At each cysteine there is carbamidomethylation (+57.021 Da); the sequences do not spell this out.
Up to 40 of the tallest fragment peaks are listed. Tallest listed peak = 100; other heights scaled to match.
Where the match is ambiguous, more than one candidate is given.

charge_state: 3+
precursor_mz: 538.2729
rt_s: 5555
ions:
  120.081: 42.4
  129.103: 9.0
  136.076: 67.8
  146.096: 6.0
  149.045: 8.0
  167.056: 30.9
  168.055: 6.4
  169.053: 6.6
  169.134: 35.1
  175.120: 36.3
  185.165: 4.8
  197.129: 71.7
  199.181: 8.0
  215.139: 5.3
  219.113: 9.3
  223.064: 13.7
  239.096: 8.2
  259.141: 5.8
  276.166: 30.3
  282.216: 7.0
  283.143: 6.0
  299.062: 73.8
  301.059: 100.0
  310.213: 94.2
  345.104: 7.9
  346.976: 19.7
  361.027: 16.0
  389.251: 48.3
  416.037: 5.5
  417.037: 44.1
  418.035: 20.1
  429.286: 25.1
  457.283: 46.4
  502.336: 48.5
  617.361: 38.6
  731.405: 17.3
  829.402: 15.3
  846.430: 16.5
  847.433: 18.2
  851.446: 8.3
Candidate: [+26.0157]-IGLFYM[+15.9949]DNDLITR
Match probability: 0.90
Modified residues: an acetaldehyde adduct on the N-terminus and oxidation on M6
Error: +0.1 ppm
Intensity explained: 61%
Bond coverage: 10 of 12
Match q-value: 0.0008
Species: Homo sapiens
Measured neutral mass: 1611.797 Da
Fragment matches: 120.081 = imm F, 136.076 = imm Y, 169.134 = a2, 175.120 = y1, 197.129 = b2, 215.139 = internal IT, 259.141 = y2-NH3, 276.166 = y2, 282.216 = a3, 310.213 = b3, 345.104 = internal DND, 389.251 = y3, 429.286 = a4, 457.283 = b4, 502.336 = y4, 617.361 = y5, 731.405 = y6, 829.402 = y7-NH3, 846.430 = y7

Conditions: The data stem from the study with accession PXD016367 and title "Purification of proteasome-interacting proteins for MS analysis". The biological source of the sample is Homo sapiens. Formaldehyde cross-linking, lysis with bortezomib, anti-FLAG agarose pull-down, 3xFLAG peptide elution, decrosslinking in LDS buffer, short SDS-PAGE, in-gel trypsin digestion, LC-MS/MS on Q Exactive. Conditions of this sample: strain: HCT116; material: cells; genotype: PSMD6-EGFP-3xFLAG knock-in (homozygous); treatment: formaldehyde cross-linking 0.2%; extract: anti-FLAG pull-down, FLAG peptide elution. Cleavage enzyme: trypsin. MS instrument: Q Exactive | fragmentation: HCD.